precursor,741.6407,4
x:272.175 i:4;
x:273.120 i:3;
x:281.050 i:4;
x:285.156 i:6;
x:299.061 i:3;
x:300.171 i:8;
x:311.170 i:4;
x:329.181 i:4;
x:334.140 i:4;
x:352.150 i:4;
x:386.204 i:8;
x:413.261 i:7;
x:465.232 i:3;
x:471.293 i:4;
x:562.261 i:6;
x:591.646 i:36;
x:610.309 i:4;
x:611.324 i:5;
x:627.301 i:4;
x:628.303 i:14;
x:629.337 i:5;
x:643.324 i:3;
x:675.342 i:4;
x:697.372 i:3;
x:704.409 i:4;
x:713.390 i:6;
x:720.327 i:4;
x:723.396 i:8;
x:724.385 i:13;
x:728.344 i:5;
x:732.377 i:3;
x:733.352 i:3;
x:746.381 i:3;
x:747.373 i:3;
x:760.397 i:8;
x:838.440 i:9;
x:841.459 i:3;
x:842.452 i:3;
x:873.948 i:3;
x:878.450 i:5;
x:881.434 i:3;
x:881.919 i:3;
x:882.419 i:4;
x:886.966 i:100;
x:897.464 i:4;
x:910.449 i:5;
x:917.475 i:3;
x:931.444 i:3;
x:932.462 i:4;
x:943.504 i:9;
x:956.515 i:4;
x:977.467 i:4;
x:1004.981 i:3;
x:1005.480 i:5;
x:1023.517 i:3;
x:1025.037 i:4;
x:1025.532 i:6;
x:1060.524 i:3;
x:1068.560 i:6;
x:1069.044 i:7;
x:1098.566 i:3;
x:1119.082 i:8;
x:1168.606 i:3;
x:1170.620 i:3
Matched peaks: 704.409 y6, 841.459 y7 +H, 1098.566 y9 +QE, 760.397 y13^2+, 838.440 y15^2+ +GV, 886.966 y16^2+ +P, 591.646 y16^3+, 943.504 y17^2+ +I, 629.337 y17^3+, 1025.037 y18^2+ +Y, 1068.560 y19^2+ +S, 1119.082 y20^2+ +T, 746.381 y20^3+, 1168.606 y21^2+ +V, 329.181 b3 +LTN, 386.204 b4 +G, 878.450 y16-NH3^2+, 311.170 b3-H2O, 610.309 b6-H2O, 897.464 b9-H2O, 1060.524 b10-H2O, 273.120 int TNG, 285.156 int NGI, 334.140 int TSY-H2O, 352.150 int TSY, 465.232 int TSYI, 1025.532 y18^2+ isotope
Leading candidate: LTNGIEVTSYIPGVGHNLQEHSVVMIR, firm
Modified residues: none
Precursor error: +0.1 ppm
Matched intensity: 60%
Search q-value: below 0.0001
Source protein: Small ribosomal subunit protein uS12 (rpsL, Q8KRD1)
Location: 57-83
Protein's organism: Myxococcus xanthus
Stretches of unproven order: L1-N3, I5-E6, G13-V14, G15-L18, Q19-E20, S22-R27

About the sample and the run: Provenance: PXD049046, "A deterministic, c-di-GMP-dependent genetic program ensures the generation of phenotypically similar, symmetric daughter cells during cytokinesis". The sample was obtained from Myxococcus xanthus. Sample conditions: material: cells; treatment: biotin 100 µM and cephalexin 35 µg/ml; time: 4 h; medium: 1% CTT liquid medium; extract: streptavidin enrichment of biotinylated proteins, on-bead tryptic digest. The protease used was trypsin. MS2 spectra: HCD, acquired on Orbitrap Exploris 480.